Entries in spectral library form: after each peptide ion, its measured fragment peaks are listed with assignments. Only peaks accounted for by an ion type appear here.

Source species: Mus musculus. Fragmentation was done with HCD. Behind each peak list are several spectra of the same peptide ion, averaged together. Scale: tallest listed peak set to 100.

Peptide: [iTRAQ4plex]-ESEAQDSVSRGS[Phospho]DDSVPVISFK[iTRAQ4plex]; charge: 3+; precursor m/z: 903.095
101.072 4 imm Q
102.055 4 imm E
120.081 9 imm F
145.108 24 cleaved tag
169.134 17 internal VP-CO
197.129 17 internal VP
246.157 15 a1
274.152 22 b1
291.215 41 y1
310.214 5 internal PVI
361.185 5 b2
417.764 8 y6^2
438.284 26 y2
462.232 5 a3
490.228 19 b3
525.316 56 y3
561.266 15 b4
617.297 6 b10^2
638.400 32 y4
645.805 3 b11^2
671.312 3 b5-H2O
680.318 12 b12-H3PO4^2
689.322 11 b5
737.470 6 y5
795.344 25 b14-H3PO4^2
804.349 26 b6
834.522 76 y6
838.862 17 b15-H3PO4^2
844.333 7 b14^2
859.420 3 y14^2
870.435 100 parent-H3PO4^3
873.376 5 b7-H2O
878.841 7 b15-H2O^2
888.394 19 b16-H3PO4^2
891.382 6 b7
897.427 9 parent-NH3^3
897.749 5 parent-NH3^3 iso1
928.376 9 b16-H2O^2
933.594 4 y7
936.921 5 b17-H3PO4^2
960.988 5 y17-H3PO4^2
972.443 5 b8-H2O
986.449 7 b18-H3PO4^2
990.456 4 b8
1020.624 15 y8
1060.541 6 y19-H3PO4^2
1135.652 8 y9
1168.575 8 y21-H3PO4^2
1169.085 12 y21-H3PO4^2 iso1
1233.593 17 b10
1775.782 4 b16-H3PO4
Confidence in the match: 0.95

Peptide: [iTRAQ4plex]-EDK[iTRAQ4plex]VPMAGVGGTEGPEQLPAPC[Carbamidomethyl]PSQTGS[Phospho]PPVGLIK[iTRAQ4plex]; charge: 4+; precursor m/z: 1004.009
101.071 12 imm Q
141.102 9 internal PA-CO
145.109 11 cleaved tag
155.082 10 internal GP
167.082 8 internal PS-H2O
169.097 15 internal PA
185.092 11 internal PS
227.103 24 internal PE
230.096 31 internal PC[Carbamidomethyl]-CO
258.090 59 internal PC[Carbamidomethyl]
284.124 15 internal EGP
291.216 73 y1
295.141 9 internal PSQ-H2O
313.150 13 internal PSQ
355.162 34 internal PEQ
385.767 6 y6^2
389.179 17 b2
404.300 36 y2
412.183 15 internal GPEQ
414.201 6 internal PSQT
426.180 18 internal PAPC[Carbamidomethyl]
434.293 48 y7^2
442.177 6 internal PC[Carbamidomethyl]PS
464.285 6 internal PPVGL
468.805 7 y8-H3PO4^2
494.776 6 b6^2
517.384 9 y3
530.292 8 b7^2
558.803 22 b8^2
570.235 9 internal PC[Carbamidomethyl]PSQ
574.406 47 y4
608.338 17 b9^2
636.848 11 b10^2
661.378 36 b3
665.361 13 b11^2
673.477 8 y5
703.910 32 y13-H3PO4^2
706.878 13 b12-H2O^2
715.881 11 b12^2
732.453 16 a4
733.447 6 a4 iso1
752.899 13 y13^2
760.446 99 b4
770.526 29 y6
771.392 9 b13-H2O^2
771.904 8 b13-H2O^2 iso1
780.409 22 b13^2
799.908 10 b14-H2O^2
808.915 32 b14^2
832.453 33 y15-H3PO4^2
867.579 100 y7
881.445 17 y15^2
916.501 13 y17-H3PO4^2
921.963 25 b16^2
936.607 9 y8-H3PO4
976.989 10 b17-H2O^2
985.992 42 b17^2
988.540 13 b6
993.624 26 y9-H3PO4
1033.530 6 b18-H2O^2
1042.537 28 b18^2
1059.579 15 b7
1094.670 12 y10-H3PO4
1116.600 13 b8
1215.668 19 b9
1272.693 7 b10
1406.817 16 y13-H3PO4
1559.795 10 b13
1616.823 9 b14
Confidence in the match: 0.99

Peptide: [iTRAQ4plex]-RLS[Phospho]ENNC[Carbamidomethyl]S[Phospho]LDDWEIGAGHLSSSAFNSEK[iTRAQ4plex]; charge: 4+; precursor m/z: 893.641
110.071 87 imm H
120.081 58 imm F
145.109 18 cleaved tag
159.092 54 imm W
167.093 15 internal GH-CO
195.088 15 internal GH
223.155 9 internal HL-CO
242.162 9 b3-H3PO4^2
251.150 14 internal HL
291.215 98 y1
301.211 11 b1
316.130 10 internal WE
323.146 17 internal GAGH
363.703 17 b5-H3PO4^2
402.248 13 y2-H2O
414.295 10 b2
420.259 32 y2
420.725 40 b6-H3PO4^2
421.222 14 b6-H3PO4^2 iso1
431.157 9 internal DWE
469.714 37 b6^2
483.316 29 b3-H3PO4
500.739 9 b7-H3PO4^2
507.290 70 y3
530.223 9 internal LDDW
584.240 24 b8-H3PO4^2
604.305 30 y4-NH3
612.362 17 b4-H3PO4
621.333 71 y4
675.843 14 y11^2
698.303 22 b10-H3PO4^2
704.348 10 y12^2
726.406 15 b5-H3PO4
739.880 8 y13^2
755.808 24 b11-H3PO4^2
759.378 10 y14-H2O^2
759.870 12 y14-NH3^2
768.393 89 y5
816.415 13 y15-NH3^2
824.383 11 b5
824.925 39 y15^2
839.438 29 y6
840.445 47 b6-H3PO4
880.445 15 y16-H2O^2
889.449 16 y16^2
913.372 14 b13-H3PO4^2
926.471 30 y7
938.422 28 b6
982.486 19 y17^2
1013.501 46 y8
1040.008 11 y18^2
1082.513 14 y9-H2O
1083.508 17 y9-NH3
1097.516 12 y19^2
1100.535 100 y9
1213.617 41 y10
1407.697 10 y12
1535.768 9 y14
Confidence in the match: 0.99

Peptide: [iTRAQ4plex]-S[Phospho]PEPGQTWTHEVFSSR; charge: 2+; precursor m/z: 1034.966
110.071 34 imm H
175.119 50 y1
227.102 21 internal PE
267.108 16 internal HE
284.114 44 a1
311.181 41 b2-H3PO4
312.106 83 b1
332.164 12 y3-NH3
349.184 17 y3
440.224 67 b3-H3PO4
496.252 23 y4
510.209 36 a3
538.198 24 b3
595.318 42 y5
844.374 15 y7-NH3
861.411 30 y7
862.428 20 y7 iso1
962.472 18 y8
985.988 20 parent-H3PO4^2
1131.530 19 y9-NH3
1148.530 22 y9
1249.569 20 y10
1513.687 22 y13-H2O
1514.740 20 y13-NH3
1531.723 100 y13
Confidence in the match: 0.99

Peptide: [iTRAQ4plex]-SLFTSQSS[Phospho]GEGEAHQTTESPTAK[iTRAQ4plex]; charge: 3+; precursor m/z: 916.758
101.071 6 imm Q
110.071 81 imm H
120.080 7 imm F
145.108 42 cleaved tag
181.108 8 internal AH-CO
204.146 19 a1
209.102 16 internal AH
232.140 59 b1
266.124 17 internal HQ
291.214 90 y1
317.230 12 a2
327.214 6 b2-H2O
337.160 8 internal AHQ
345.224 59 b2
362.250 39 y2
463.298 12 y3
464.297 38 a3
492.292 62 b3
542.340 7 y4-H2O
544.787 6 y9-H2O^2
560.351 100 y4
575.329 37 b4-H2O
593.339 22 b4
613.318 7 y10-H2O^2
622.322 28 y10^2
647.382 71 y5
657.839 13 y11^2
662.361 15 b5-H2O
680.374 14 b5
750.867 16 y13^2
758.416 8 y6-H2O
772.860 12 b14-H3PO4^2
776.423 24 y6
780.440 5 a6
790.419 25 b6-H2O
808.431 37 b6
836.883 7 b15-H3PO4^2
843.902 10 y15^2
877.471 46 y7
884.095 28 parent-H3PO4^3
895.459 7 b7
921.931 8 y17-H3PO4^2
960.511 9 y8-H2O
964.487 6 b8-H3PO4
978.519 73 y8
1029.474 5 y19-H3PO4^2
1088.567 10 y9-H2O
1089.555 22 y9-NH3
1106.576 33 y9
1243.636 11 y10
1314.663 6 y11
1407.647 5 b13-H3PO4
Confidence in the match: 0.90
Not ruled out: [iTRAQ4plex]-SLFTSQS[Phospho]SGEGEAHQTTESPTAK[iTRAQ4plex] 0.10